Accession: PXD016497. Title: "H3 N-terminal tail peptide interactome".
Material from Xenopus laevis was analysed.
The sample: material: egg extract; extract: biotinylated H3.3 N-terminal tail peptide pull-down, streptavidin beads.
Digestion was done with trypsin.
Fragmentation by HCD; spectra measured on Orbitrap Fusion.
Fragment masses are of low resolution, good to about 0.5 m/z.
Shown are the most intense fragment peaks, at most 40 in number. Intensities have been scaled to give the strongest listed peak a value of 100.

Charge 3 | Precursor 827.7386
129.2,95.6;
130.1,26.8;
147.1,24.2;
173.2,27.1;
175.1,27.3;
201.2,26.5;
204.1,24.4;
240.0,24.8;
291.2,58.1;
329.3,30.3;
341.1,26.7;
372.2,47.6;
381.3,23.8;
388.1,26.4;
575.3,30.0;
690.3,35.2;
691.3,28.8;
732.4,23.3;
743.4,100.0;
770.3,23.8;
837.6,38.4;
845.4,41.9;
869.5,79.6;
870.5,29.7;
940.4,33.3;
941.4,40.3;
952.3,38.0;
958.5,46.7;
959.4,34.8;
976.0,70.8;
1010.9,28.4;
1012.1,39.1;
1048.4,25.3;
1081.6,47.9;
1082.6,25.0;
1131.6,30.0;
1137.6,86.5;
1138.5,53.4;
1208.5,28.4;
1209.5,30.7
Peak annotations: 147.1 [y1 +K] | 204.1 [y2 +G] | 291.2 [y3 +S] | 575.3 [y6 +NAV] | 690.3 [y7 +D] | 837.6 [y8 +F] | 1137.6 [y11 +GEN] | 1208.5 [y12 +A] | 1048.4 [y20 2+] | 732.4 [b6] | 845.4 [b7 +L] | 958.5 [b8 +I] | 1010.9 [b18 2+] | 129.2 [y1-H2O] | 240.0 [b2-H2O] | 940.4 [b8-H2O] | 941.4 [b8-NH3] | 959.4 [b8 13C] | 1138.5 [y11 13C]
Leading candidate: EKEEESLILTTAGENFDNAVSGK
Match probability: 0.99
PTMs: none | Mass error: +0.9 ppm | Explained intensity: 49% | Backbone bonds with an ion: 13 of 22 | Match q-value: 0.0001 | Protein match: Cytosol aminopeptidase (lap3.L, A0A974I2Y8) | Location: 43-65 | Protein's organism: Xenopus laevis | Observed mass: 2480.194 Da